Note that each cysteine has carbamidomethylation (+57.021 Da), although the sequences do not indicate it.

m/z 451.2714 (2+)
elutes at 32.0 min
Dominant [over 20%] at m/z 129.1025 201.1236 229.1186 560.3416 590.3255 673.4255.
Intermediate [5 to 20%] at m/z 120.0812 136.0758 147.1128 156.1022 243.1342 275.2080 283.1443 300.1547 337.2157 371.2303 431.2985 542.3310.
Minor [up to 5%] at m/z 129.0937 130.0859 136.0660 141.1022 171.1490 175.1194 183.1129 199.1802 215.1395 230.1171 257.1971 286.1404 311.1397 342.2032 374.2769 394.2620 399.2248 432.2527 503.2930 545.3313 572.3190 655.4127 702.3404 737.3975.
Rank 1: DILEGVKK [0.99]
Modifications: none
Theoretical neutral mass: 900.5280 Da
Precursor error: +0.2 ppm
Explained intensity: 74%
Species: Homo sapiens
Precursor neutral mass: 900.528 Da
Annotated peaks: 129.1025 [y1-H2O+], 130.0859 [y1-NH3+], 147.1128 [y1+], 201.1236 [a2+], 215.1395 [int(LE-CO)], 229.1186 [b2+], 243.1342 [int(LE)], 257.1971 [y2-H2O+], 275.2080 [y2+], 286.1404 [int(EGV)], 300.1547 [int(LEG)], 337.2157 [y6++], 342.2032 [b3+], 374.2769 [y3+], 399.2248 [int(LEGV)], 431.2985 [y4+], 542.3310 [y5-H2O+], 560.3416 [y5+], 655.4127 [y6-H2O+], 673.4255 [y6+]

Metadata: This one is from Homo sapiens. Proteolysis: trypsin. Frag. method: HCD.